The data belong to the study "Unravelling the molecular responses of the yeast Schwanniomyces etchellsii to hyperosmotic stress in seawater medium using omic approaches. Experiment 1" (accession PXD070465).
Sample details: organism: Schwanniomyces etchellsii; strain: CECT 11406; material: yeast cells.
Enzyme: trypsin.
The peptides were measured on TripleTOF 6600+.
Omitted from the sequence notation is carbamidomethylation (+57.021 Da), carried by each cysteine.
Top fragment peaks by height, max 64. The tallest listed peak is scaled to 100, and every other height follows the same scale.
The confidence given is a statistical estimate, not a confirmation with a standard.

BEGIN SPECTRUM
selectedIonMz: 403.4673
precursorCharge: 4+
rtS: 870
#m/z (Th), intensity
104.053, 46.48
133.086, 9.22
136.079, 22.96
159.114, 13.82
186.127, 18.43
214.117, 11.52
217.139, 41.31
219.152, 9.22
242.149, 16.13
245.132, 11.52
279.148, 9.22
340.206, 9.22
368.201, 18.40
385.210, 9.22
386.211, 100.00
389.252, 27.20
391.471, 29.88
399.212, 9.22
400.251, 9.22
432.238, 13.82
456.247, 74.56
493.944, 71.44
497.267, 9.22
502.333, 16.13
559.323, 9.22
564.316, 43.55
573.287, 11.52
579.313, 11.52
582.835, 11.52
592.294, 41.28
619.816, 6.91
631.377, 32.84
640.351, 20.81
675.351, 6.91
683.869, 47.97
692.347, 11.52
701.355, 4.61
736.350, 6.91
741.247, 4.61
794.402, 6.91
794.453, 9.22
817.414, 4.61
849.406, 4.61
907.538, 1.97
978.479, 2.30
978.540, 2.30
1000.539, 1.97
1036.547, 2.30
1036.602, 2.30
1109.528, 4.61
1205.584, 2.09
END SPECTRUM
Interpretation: MLSDKELYEINKK
Confidence: high, 99%
Molecular formula: C71H119N17O23S | Error: +1.0 ppm | Explained intensity: 50% | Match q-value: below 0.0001 | Stretches of unproven order: N11-K13
Fragment annotation: 104.053 immonium M, 136.079 immonium Y, 217.139 a2, 245.132 b2, 389.252 y3, 399.212 p-NH3^4+, 456.247 y11^3+, 493.944 y12^3+, 502.333 y4, 582.835 y9^2+, 631.377 y5, 640.351 y10^2+, 675.351 y11-NH3^2+, 683.869 y11^2+, 794.453 y6, 817.414 b7, 907.538 y7, 1036.547 y8, 1109.528 b9, 1205.584 b10-NH3